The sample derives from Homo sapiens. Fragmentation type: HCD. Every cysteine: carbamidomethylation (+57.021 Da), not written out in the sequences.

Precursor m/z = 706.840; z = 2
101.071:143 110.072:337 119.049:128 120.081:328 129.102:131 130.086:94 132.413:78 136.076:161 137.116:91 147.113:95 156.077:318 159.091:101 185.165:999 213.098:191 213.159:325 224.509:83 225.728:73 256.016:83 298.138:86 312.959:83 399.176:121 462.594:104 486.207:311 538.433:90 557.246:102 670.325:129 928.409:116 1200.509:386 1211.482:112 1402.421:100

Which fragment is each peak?
- 156.077: y1 +H
- 213.098: y2 +G
- 399.176: y3 +W
- 486.207: y4 +S
- 557.246: y5 +A
- 670.325: y6 +L
- 928.409: y8 +EE
- 1200.509: y11 +GSQ
- 213.159: b2 +LV
- 185.165: a2
- 101.071: imm Q
- 110.072: imm H
- 159.091: imm W

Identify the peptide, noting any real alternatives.
LVGSQEELASWGH, 0.90

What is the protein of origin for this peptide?
26S proteasome non-ATPase regulatory subunit 2 (PSMD2, Q13200), residues 144 to 156.